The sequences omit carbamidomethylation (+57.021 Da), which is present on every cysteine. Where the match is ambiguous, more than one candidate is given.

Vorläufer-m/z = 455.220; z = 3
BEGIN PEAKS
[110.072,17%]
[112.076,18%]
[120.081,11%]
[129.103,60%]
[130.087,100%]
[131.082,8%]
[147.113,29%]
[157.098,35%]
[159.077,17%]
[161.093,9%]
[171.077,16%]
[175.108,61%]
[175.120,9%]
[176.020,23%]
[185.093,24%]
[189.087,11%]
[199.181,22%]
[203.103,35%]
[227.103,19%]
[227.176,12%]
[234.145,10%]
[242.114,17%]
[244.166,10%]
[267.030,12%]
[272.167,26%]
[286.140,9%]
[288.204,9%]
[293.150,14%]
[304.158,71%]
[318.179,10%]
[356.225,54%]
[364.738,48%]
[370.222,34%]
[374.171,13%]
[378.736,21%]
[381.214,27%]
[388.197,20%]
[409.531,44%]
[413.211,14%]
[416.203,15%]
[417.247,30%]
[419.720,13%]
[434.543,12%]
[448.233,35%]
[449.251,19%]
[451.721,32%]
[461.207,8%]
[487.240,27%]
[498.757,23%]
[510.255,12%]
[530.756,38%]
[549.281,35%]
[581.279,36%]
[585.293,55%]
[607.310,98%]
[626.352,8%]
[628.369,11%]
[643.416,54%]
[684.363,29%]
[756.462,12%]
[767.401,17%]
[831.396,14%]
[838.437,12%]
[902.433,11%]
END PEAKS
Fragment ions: 110.072 [Imm-H], 175.108 [a2], 175.120 [y1], 185.093 [b2-H2O], 203.103 [b2], 286.140 [b3-H2O], 288.204 [y2], 293.150 [y4++], 416.203 [y6++], 419.720 [y7-CH4SO++], 448.233 [y3], 451.721 [y7++], 487.240 [y8++], 498.757 [y9-CH4SO++], 530.756 [y9++], 549.281 [y10-CH4SO++], 581.279 [y10++], 585.293 [y4], 684.363 [y5], 767.401 [y6-CH4SO], 831.396 [y6], 838.437 [y7-CH4SO], 902.433 [y7]
Peptide: TTTSAAM(+15.99)VHCLR
Reliability: 0.99
Other candidates: none found
Mods: oxidation on M7 | Elemental formula: C54H94N18O19S2 | Calculated mass: 1362.6384 Da | Explained intensity: 34% | Bonds covered: 10 of 11 | Species: Mus musculus | Observed mass: 1362.638 Da | Order not shown by the fragments: none

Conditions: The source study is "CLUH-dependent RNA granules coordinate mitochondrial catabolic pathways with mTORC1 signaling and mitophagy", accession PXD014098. Derived from Mus musculus. Sample conditions: material: primary hepatocytes; genotype: liver-specific Cluh knockout. The digest was prepared with trypsin. Acquisition: HCD on Q Exactive.